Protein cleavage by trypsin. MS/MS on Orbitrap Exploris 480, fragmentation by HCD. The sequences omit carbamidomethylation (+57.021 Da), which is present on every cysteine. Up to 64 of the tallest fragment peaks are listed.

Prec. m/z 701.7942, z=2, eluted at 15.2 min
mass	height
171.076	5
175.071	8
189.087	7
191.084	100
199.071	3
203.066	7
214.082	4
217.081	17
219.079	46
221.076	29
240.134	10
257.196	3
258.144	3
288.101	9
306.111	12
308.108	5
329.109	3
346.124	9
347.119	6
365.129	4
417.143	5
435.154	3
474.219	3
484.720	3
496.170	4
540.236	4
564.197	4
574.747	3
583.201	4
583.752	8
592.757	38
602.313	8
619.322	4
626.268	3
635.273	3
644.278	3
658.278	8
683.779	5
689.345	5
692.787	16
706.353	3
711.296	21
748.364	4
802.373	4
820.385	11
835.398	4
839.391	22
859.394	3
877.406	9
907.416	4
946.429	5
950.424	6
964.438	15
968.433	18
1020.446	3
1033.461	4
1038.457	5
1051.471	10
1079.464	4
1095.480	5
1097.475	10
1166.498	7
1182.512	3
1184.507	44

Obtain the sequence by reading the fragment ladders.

For precursor m/z 701.7942 and charge 2+: neutral mass 1401.574 Da.

y ladder as read from the C-terminus, with water plus a proton (19.018) as the base:
y2 221.076: +202.058 = maybe A + M, or D + S; order not shown
y3 308.108: +87.032 = S
y4 365.129: +57.021 = G
y5 496.170: +131.041 = M
y6 583.201: +87.031 = S
y7 711.296: +128.095 = K
y8 839.391: +128.095 = K
y9 968.433: +129.042 = E
y10 1097.475: +129.042 = E
y11 1184.507: +87.032 = S
What is left from the last y ion to MH+: 218.07 = maybe A + M(+15.99), or M + S; order not shown

b series read N-terminus first; origin at a proton (1.007):
b2 219.079: +218.072 = maybe A + M(+15.99), or M + S; order not shown
b3 306.111: +87.032 = S
b4 435.154: +129.043 = E
b5 564.197: +129.043 = E
b7 820.385: +256.188 = a gap consistent with K + K
b8 907.416: +87.031 = S
b9 1038.457: +131.041 = M
b10 1095.480: +57.023 = G
b11 1182.512: +87.032 = S
MH+ minus water minus the last b ion: 202.06 = maybe A + M, or D + S; order not shown

That gives <gap 218.072>SEEKKSMGS<gap 202.058>; these steps do not settle the rest.

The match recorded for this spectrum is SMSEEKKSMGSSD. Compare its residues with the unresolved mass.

218.072: SM, 218.073 by calculation
202.058: SD, 202.059 by calculation
The whole peptide comes to 1401.575 Da, against 1401.574 measured.

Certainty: high, 99%
Peaks accounted for: 191.08 a2, 219.08 b2, 1184.51 y11, 592.76 y11++, 221.08 y2, 839.39 y8, 711.30 y7, 968.43 y9, 217.08 SE internal, 692.79 p-H2O++, 306.11 b3, 820.39 b7, 1097.48 y10, 240.13 EK-H2O internal, 288.10 b3-H2O, 346.12 SEE internal, 175.07 SS internal, 583.75 y11-H2O++, 658.28 y12++, 1166.50 y11-H2O, 189.09 SE-CO internal, 203.07 y2-H2O, 950.42 y9-H2O, 347.12 y4-H2O, 417.14 b4-H2O, 1038.46 b9, 308.11 y3, 1095.48 b10, 907.42 b8, 540.24 y10-H2O++, 496.17 y5, 1079.46 y10-H2O, 802.37 b7-H2O, 583.20 y6, 564.20 b5, 365.13 y4, 1182.51 b11, 635.27 b12++, 258.14 EK internal, 484.72 y9++, 435.15 b4, 626.27 b12-H2O++, 257.20 KK internal, 474.22 SEEK internal, 199.07 SE-H2O internal, 1020.45 b9-H2O